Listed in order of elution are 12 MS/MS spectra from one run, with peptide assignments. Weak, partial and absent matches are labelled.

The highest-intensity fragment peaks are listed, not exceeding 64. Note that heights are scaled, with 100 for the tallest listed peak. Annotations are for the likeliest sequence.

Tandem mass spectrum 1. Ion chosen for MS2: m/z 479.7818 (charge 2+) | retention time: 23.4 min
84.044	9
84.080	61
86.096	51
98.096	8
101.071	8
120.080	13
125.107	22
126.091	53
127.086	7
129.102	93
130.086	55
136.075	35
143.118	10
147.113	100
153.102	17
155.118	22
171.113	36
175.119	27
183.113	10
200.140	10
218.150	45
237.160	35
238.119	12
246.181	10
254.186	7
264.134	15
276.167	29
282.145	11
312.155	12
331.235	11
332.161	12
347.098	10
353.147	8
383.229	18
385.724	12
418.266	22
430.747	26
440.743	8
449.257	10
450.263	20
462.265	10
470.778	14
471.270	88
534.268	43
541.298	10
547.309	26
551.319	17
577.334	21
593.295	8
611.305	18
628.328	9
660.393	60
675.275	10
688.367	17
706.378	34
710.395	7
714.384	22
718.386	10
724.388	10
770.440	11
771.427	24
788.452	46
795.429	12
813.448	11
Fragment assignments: imm E-H2O at 84.044, imm K-NH3 at 84.080, imm L/I at 86.096, imm Q at 101.071, y1-H2O at 129.102, y1-NH3 at 130.086, a1 at 143.118, y1 at 147.113, b1 at 171.113, y2-H2O at 200.140, y2 at 218.150, b2-NH3 at 282.145, y3 at 331.235, y7-H2O++ at 385.724, y4 at 418.266, prec-H2O++ at 470.778, prec-NH3++ at 471.270, b4 at 541.298, y5 at 547.309, b5-NH3 at 611.305, b5 at 628.328, y6 at 660.393, b6-NH3 at 724.388, y7-H2O at 770.440, y7-NH3 at 771.427, y7 at 788.452, b7-NH3 at 795.429
Top candidate: [Acetyl]-KQIESLAK - 90%
Modified residues: acetylation on the N-terminus
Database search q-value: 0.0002
Observed mass: 957.549 Da
Order not fixed by the main ion series: none

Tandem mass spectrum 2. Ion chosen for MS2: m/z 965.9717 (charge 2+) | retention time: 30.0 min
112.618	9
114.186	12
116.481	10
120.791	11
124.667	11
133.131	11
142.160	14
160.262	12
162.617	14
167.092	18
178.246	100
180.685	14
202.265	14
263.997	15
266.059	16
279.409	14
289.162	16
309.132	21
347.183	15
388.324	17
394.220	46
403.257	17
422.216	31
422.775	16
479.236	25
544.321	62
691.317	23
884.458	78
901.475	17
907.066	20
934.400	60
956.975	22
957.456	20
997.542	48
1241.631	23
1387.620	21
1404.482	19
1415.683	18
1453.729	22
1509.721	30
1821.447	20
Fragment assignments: a1 at 167.092, y3 at 289.162, b2 at 309.132, a3 at 394.220, b3 at 422.216, b4 at 479.236, y6 at 544.321, b6 at 691.317, y10 at 884.458, b8 at 934.400, prec-H2O++ at 956.975, prec-NH3++ at 957.456, y11 at 997.542, b13 at 1387.620, y16 at 1509.721
Top candidate: H[Carbamidomethyl]NIGPDQDIPAGDVGVGGR - 35%
Observed mass: 1929.929 Da

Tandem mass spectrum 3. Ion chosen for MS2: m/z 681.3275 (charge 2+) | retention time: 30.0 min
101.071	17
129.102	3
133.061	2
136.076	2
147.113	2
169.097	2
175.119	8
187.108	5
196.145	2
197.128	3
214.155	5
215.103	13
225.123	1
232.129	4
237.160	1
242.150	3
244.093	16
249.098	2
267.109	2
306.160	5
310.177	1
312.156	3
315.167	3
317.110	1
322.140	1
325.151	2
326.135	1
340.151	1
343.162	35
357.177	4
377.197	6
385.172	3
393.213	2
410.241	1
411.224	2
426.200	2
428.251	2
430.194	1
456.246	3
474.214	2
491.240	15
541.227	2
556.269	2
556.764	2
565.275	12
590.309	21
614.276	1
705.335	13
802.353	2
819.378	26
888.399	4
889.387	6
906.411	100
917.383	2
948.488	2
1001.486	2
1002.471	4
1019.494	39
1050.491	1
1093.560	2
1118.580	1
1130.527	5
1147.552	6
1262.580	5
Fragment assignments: -
Top candidate: none found
Observed mass: 1360.640 Da

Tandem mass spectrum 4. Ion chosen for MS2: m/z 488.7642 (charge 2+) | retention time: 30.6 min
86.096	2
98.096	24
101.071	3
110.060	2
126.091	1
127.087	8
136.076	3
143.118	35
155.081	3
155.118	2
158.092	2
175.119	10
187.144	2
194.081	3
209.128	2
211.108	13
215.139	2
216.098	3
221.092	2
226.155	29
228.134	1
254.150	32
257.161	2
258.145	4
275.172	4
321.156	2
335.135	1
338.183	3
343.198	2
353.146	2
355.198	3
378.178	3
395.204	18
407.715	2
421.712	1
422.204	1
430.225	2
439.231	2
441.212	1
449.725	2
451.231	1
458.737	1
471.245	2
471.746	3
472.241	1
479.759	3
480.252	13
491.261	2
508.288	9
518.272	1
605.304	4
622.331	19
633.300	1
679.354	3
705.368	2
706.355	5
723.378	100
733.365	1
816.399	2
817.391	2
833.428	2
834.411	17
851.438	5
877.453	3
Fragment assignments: imm L/I at 86.096, a1 at 98.096, imm Q at 101.071, b1 at 126.091, imm Y at 136.076, y1-NH3 at 158.092, y1 at 175.119, internal-TN at 216.098, internal-GY at 221.092, a2 at 226.155, internal-NL at 228.134, b2 at 254.150, y2-NH3 at 321.156, y2 at 338.183, b3 at 355.198, y3-NH3 at 378.178, y3 at 395.204, b4-H2O at 451.231, prec-H2O++ at 479.759, prec-NH3++ at 480.252, y4-NH3 at 491.261, y4 at 508.288, y5-NH3 at 605.304, y5 at 622.331, y6-H2O at 705.368, y6-NH3 at 706.355, y6 at 723.378, y7-H2O at 833.428, y7-NH3 at 834.411, y7 at 851.438
Top candidate: [Delta:H(2)C(2)]-VQTNLGYR - 85%
Modified residues: an acetaldehyde adduct on the N-terminus
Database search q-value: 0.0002
Observed mass: 975.514 Da
Order not fixed by the main ion series: none

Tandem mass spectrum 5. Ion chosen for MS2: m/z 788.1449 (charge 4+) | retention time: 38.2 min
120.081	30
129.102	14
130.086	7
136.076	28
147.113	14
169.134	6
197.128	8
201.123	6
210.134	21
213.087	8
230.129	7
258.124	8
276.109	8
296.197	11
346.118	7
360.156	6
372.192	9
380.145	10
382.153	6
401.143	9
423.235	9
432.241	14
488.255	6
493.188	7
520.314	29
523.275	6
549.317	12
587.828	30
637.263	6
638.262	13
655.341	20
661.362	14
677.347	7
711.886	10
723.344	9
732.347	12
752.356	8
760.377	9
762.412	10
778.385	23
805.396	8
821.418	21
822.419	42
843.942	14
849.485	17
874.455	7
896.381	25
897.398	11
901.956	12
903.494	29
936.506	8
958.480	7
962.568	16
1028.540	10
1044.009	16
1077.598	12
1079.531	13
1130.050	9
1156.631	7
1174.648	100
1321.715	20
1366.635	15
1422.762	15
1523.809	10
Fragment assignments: imm F at 120.081, y1-H2O at 129.102, y1-NH3 at 130.086, imm Y at 136.076, y1 at 147.113, internal-LS at 201.123, internal-PD at 213.087, b2-H2O at 276.109, internal-FPD at 360.156, internal-DYT at 380.145, internal-GNND at 401.143, y4 at 520.314, b9-H2O++ at 523.275, y10++ at 587.828, internal-PDLSNK at 655.341, y11++ at 661.362, y12++ at 711.886, b13-H2O++ at 723.344, b13++ at 732.347, b6-H2O at 760.377, y13++ at 762.412, b6 at 778.385, y14++ at 843.942, y7 at 849.485, y16++ at 958.480, y8 at 962.568, y18++ at 1044.009, y9 at 1077.598, y19++ at 1079.531, y20++ at 1130.050, y10-H2O at 1156.631, y10 at 1174.648, y11 at 1321.715, y12 at 1422.762, y13 at 1523.809
Top candidate: [Acetyl]-NHKLENITAGNNDYTTFPDLSNKPYLK - 80%; NHK[Acetyl]LENITAGNNDYTTFPDLSNKPYLK - 5%
The peaks do not settle the modification site.
Observed mass: 3148.550 Da

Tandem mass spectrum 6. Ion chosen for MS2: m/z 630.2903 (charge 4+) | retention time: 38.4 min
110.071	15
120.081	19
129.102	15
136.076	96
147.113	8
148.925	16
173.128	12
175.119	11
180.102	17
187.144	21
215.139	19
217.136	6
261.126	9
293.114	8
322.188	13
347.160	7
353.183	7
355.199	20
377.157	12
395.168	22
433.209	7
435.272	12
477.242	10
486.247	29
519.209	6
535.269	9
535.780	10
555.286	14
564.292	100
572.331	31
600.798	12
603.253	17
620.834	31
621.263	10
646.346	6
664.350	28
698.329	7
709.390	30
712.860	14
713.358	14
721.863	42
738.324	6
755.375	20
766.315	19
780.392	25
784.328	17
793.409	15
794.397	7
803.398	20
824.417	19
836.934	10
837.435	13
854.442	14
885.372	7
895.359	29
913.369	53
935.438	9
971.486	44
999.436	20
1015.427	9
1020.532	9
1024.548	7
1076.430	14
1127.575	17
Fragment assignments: imm H at 110.071, imm F at 120.081, imm Y at 136.076, y1 at 175.119, internal-EY at 293.114, y2 at 322.188, y5++ at 355.199, b3-H2O at 377.157, b3 at 395.168, y3 at 435.272, y7-H2O++ at 477.242, y7++ at 486.247, internal-PEYE at 519.209, y8++ at 535.780, y9-H2O++ at 555.286, y9++ at 564.292, y4 at 572.331, b5-H2O at 603.253, y10++ at 620.834, b5 at 621.263, y11++ at 664.350, y5 at 709.390, y12-H2O++ at 712.860, y12-H2O++ isotope at 713.358, y12++ at 721.863, b6-H2O at 766.315, b6 at 784.328, y13-H2O++ at 794.397, y13++ at 803.398, y6 at 824.417, a7 at 885.372, b7-H2O at 895.359, b7 at 913.369, y7 at 971.486, b8 at 1076.430, y9 at 1127.575
Top candidate: EQHPEYEYN[Deamidated]SIGVFDHHLFR - 99%
Modified residues: deamidation on N9
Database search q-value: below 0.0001
Observed mass: 2517.132 Da
Order not fixed by the main ion series: E1-H3, P4-E5

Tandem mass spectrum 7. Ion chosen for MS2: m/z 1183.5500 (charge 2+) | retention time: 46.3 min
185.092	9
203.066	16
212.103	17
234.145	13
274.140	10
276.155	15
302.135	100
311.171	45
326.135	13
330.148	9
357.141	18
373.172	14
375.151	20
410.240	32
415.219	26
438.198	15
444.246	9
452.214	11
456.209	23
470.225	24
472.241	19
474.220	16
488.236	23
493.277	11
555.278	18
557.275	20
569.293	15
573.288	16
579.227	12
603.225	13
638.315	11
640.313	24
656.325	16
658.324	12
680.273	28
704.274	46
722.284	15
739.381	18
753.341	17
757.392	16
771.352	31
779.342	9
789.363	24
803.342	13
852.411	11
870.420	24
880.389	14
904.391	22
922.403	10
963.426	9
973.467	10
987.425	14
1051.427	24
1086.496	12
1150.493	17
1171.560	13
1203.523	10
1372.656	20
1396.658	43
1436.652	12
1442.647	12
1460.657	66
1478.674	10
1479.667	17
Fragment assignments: -
Top candidate: unidentified
Observed mass: 2365.085 Da

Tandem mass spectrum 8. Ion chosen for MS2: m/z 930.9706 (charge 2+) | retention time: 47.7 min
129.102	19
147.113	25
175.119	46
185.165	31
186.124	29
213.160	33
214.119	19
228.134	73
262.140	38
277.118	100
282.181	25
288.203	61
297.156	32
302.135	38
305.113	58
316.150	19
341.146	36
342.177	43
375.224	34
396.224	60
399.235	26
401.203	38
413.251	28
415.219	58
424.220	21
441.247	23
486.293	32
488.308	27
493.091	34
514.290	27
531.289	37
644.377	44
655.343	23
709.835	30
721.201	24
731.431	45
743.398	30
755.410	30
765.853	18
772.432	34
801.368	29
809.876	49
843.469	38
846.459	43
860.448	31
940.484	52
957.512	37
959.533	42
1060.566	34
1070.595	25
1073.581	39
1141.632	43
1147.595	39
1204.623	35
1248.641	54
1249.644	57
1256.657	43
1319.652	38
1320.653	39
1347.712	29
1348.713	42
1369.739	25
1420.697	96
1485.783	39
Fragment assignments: y1-H2O at 129.102, y1 at 147.113, b3 at 228.134, y2 at 262.140, internal-VTD at 316.150, b4 at 342.177, y3 at 375.224, a5 at 413.251, b5-NH3 at 424.220, b5 at 441.247, y4 at 488.308, y6 at 731.431, y7 at 846.459, y8 at 959.533, y9 at 1073.581, y10 at 1204.623, y11 at 1319.652, y11 isotope at 1320.653, y12 at 1420.697
Top candidate: GGLNVTDMNLDSK[Formyl]LLDK - 90%
Modified residues: formylation on K13
Protein's organism: Prevotella intermedia
Observed mass: 1859.927 Da
Order not fixed by the main ion series: G1-L3, S12-K13

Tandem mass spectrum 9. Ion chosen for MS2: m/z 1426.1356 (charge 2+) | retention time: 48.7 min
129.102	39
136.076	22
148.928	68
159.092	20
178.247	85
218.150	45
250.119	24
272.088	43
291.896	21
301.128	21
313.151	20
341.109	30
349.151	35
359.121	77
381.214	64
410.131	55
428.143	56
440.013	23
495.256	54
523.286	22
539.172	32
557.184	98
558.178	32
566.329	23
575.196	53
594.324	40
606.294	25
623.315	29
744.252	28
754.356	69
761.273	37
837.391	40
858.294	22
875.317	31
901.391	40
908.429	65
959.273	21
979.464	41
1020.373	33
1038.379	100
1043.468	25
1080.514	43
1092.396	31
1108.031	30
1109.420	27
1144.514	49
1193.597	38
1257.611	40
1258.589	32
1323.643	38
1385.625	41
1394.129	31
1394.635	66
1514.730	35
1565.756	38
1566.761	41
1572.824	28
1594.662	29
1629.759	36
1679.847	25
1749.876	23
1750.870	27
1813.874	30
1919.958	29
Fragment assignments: y1-H2O at 129.102, imm Y at 136.076, imm W at 159.092, y2 at 218.150, b2 at 272.088, internal-WN at 301.128, b3-H2O at 341.109, internal-NYA at 349.151, b3 at 359.121, y3 at 381.214, b4-H2O at 428.143, y4 at 495.256, b5-H2O at 557.184, b5 at 575.196, y5-NH3 at 606.294, y5 at 623.315, b6-NH3 at 744.252, y6 at 754.356, b6 at 761.273, y7-CH4SO at 837.391, b7-NH3 at 858.294, b7 at 875.317, y7 at 901.391, y8-CH4SO at 908.429, y9-CH4SO at 979.464, b8-H2O at 1020.373, b8 at 1038.379, y9 at 1043.468, y10-CH4SO at 1080.514, b9-NH3 at 1092.396, b9 at 1109.420, y10 at 1144.514, y11-CH4SO at 1193.597, prec-CH4SO++ at 1394.129, prec-CH4SO++ isotope at 1394.635, y13 at 1514.730, y14-CH4SO at 1565.756, y14-CH4SO isotope at 1566.761, b13 at 1594.662, y14 at 1629.759, y16-CH4SO at 1749.876, y16-CH4SO isotope at 1750.870, y16 at 1813.874
Top candidate: [Acetyl]-DNSSEWNYALDKELTAAM[Oxidation]MQNYAK - 80%
Observed mass: 2850.257 Da

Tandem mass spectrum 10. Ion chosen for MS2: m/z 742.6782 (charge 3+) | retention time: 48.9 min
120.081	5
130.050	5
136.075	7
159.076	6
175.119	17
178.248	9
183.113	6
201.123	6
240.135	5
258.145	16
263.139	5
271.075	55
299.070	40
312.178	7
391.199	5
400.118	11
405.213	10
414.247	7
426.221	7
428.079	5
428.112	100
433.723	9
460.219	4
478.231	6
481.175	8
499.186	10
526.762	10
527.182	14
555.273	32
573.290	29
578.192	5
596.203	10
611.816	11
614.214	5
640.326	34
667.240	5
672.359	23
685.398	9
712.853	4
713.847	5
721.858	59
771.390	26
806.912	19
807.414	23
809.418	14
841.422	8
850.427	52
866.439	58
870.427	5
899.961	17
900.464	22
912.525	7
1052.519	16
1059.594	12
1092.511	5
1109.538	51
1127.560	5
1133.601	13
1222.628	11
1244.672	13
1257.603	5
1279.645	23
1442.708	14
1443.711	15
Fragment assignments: imm F at 120.081, imm Y at 136.075, internal-SA at 159.076, y1 at 175.119, internal-VSA-H2O at 240.135, internal-VSA at 258.145, internal-VY at 263.139, a2 at 271.075, b2 at 299.070, y2 at 312.178, internal-AVYG at 391.199, a3 at 400.118, y6++ at 405.213, y3 at 426.221, b3 at 428.112, y7++ at 433.723, a4 at 499.186, y8++ at 526.762, b4 at 527.182, y9++ at 555.273, y4 at 573.290, b5-H2O at 596.203, y10++ at 611.816, b5 at 614.214, y11++ at 640.326, b6-H2O at 667.240, y5 at 672.359, y12++ at 721.858, y13++ at 771.390, y14++ at 806.912, y14++ isotope at 807.414, y6 at 809.418, y15-H2O++ at 841.422, y15++ at 850.427, y7 at 866.439, y16++ at 899.961, y16++ isotope at 900.464, y8 at 1052.519, y9-NH3 at 1092.511, y9 at 1109.538, y10 at 1222.628, y11 at 1279.645, y12 at 1442.708, y12 isotope at 1443.711
Top candidate: C[Trioxidation]FEVSAVYGLGWGHVFNHR - 85%
Modified residues: trioxidation on C1
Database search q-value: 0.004
Observed mass: 2225.013 Da
Order not fixed by the main ion series: C1-F2

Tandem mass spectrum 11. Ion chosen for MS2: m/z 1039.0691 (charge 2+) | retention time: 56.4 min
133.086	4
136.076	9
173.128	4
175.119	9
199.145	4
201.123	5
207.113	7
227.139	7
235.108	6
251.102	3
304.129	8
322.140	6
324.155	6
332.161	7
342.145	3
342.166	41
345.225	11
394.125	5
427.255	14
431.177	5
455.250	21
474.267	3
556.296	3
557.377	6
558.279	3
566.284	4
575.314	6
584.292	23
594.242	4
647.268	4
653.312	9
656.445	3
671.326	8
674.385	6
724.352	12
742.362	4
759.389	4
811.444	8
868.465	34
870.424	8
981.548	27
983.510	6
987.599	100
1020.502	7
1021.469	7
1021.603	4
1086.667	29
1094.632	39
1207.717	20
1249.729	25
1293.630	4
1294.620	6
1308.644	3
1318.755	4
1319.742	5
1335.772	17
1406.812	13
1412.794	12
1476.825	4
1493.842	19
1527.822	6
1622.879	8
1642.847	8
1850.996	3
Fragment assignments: internal-VT-CO at 173.128, y1 at 175.119, a2 at 199.145, internal-VT at 201.123, b2 at 227.139, b3-H2O at 324.155, b3 at 342.166, y3 at 345.225, a4 at 427.255, b4 at 455.250, y4 at 474.267, a5 at 556.296, b5-H2O at 566.284, y5 at 575.314, b5 at 584.292, b6-H2O at 653.312, b6 at 671.326, y6 at 674.385, b7-H2O at 724.352, b7 at 742.362, y7 at 811.444, y8 at 868.465, b8 at 870.424, y9 at 981.548, b9 at 983.510, y10 at 1094.632, y11 at 1207.717, y12-NH3 at 1318.755, y12 at 1335.772, y13 at 1406.812, y14-NH3 at 1476.825, y14 at 1493.842, y15 at 1622.879, y17 at 1850.996
Top candidate: [Delta:H(2)C(2)]-ISDLESAQIIIGHVTEGLR - 85%
Modified residues: an acetaldehyde adduct on the N-terminus
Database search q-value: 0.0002
Observed mass: 2076.124 Da
Order not fixed by the main ion series: I1-S2, G17-L18

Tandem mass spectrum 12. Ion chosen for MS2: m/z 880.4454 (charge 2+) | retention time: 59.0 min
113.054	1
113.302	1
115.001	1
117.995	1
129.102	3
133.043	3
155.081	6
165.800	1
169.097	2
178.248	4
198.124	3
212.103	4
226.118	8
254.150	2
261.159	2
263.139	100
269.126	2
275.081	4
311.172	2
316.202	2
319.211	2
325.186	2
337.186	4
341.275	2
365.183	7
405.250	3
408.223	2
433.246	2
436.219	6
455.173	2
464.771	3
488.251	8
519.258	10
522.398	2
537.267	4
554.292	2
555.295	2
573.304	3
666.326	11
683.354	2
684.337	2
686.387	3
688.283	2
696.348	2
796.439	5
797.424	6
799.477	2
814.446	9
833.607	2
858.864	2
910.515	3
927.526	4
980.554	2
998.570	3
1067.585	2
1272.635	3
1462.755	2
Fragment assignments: imm C(cam) at 133.043, internal-PG at 155.081, internal-AP at 169.097, a2 at 198.124, internal-NP at 212.103, b2 at 226.118, internal-PGV at 254.150, internal-FI at 261.159, y2 at 263.139, internal-NPG at 269.126, internal-C[Carbamidomethyl]N at 275.081, internal-PGVA at 325.186, b4-NH3 at 365.183, internal-ATFI at 433.246, b5-NH3 at 436.219, y5 at 488.251, b6-NH3 at 537.267, b6 at 554.292, internal-PGVATF at 573.304, b7-H2O at 683.354, b7-NH3 at 684.337, b8-H2O at 796.439, b8-NH3 at 797.424, b8 at 814.446, b9 at 927.526, b10-H2O at 980.554, b10 at 998.570, b12 at 1272.635
Top candidate: QPGVATFILAC[Carbamidomethyl]NPGAPF - 90%
Modified residues: carbamidomethylation on C11
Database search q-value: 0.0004
Observed mass: 1758.876 Da
Termini: one end was not made by the enzyme
Order not fixed by the main ion series: Q1-P2, G3-T6, F7-I8, C11-N12, P13-A15, P16-F17

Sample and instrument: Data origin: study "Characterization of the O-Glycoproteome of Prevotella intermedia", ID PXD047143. Origin (species): Prevotella intermedia ATCC 25611 = DSM 20706. The sample: strain: ATCC 25611. Enzymatic digestion was performed using trypsin. Instrument: Orbitrap Fusion Lumos.